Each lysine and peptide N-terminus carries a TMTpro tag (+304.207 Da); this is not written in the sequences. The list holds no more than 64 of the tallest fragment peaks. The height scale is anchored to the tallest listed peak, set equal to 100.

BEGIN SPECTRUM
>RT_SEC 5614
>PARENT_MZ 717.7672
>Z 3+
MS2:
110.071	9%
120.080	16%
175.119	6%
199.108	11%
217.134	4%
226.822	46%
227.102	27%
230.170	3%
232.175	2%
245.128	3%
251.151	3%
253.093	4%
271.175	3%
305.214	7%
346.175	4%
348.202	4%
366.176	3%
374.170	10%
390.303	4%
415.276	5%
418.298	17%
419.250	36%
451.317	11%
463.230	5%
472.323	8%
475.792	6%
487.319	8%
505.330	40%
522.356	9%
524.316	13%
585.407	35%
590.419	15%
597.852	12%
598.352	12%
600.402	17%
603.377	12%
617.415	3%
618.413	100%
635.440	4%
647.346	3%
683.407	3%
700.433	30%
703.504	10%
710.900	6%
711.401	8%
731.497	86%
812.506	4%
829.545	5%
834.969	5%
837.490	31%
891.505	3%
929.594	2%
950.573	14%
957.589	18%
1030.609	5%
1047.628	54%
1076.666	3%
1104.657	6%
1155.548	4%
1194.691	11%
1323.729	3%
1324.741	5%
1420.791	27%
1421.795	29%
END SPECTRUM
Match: LSLIPEFPLHDLALLR (confidence 0.99)
Modifications: only the fixed ones
Formula: C96[13C]7H168N22[15N]2O25
Calculated mass: 2150.2788 Da
Share of listed intensity explained: 86%
Backbone bonds with an ion: 13 of 15
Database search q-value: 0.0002
Protein match: Soluble lytic murein transglycosylase (Bd1285, Q6MNH0)
Residues the ladder does not order: A13-L15
Matched peaks: {"imm H": 110.071, "imm F": 120.080, "y1+": 175.119, "int(PE-CO)": 199.108, "int(FP-CO)": 217.134, "int(PE)": 227.102, "int(FP)": 245.128, "int(LH)": 251.151, "int(HD)": 253.093, "y2-NH3+": 271.175, "cleaved tag": 305.214, "int(PLH)": 348.202, "int(LHD)": 366.176, "int(PEF)": 374.170, "a1+": 390.303, "b1+": 418.298, "y7++": 419.250, "int(PLHD)": 463.230, "y4+": 472.323, "y8++": 475.792, "b2-H2O+": 487.319, "b2+": 505.330, "y9++": 524.316, "y5+": 585.407, "a3+": 590.419, "y10++": 597.852, "y10++ iso1": 598.352, "b3-H2O+": 600.402, "b3+": 618.413, "int(PLHDLA)": 647.346, "y6-NH3+": 683.407, "y6+": 700.433, "a4+": 703.504, "y12++": 710.900, "y12++ iso1": 711.401, "b4+": 731.497, "y7+": 837.490, "a6+": 929.594, "y8+": 950.573, "b6+": 957.589, "y9-NH3+": 1030.609, "y9+": 1047.628, "a7+": 1076.666, "b7+": 1104.657, "y10+": 1194.691, "y11+": 1323.729, "y12+": 1420.791, "y12+ iso1": 1421.795}

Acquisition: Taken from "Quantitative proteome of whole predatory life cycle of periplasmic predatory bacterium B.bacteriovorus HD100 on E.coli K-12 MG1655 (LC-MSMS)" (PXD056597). Organism of origin: Bdellovibrio bacteriovorus HD100. Conditions of this sample: strain: HD100 and K-12 MG1655; material: cell pellet; genotype: wild type; medium: Ca/HEPES buffer. Proteolytic enzyme: trypsin. MS used: Orbitrap Fusion Lumos.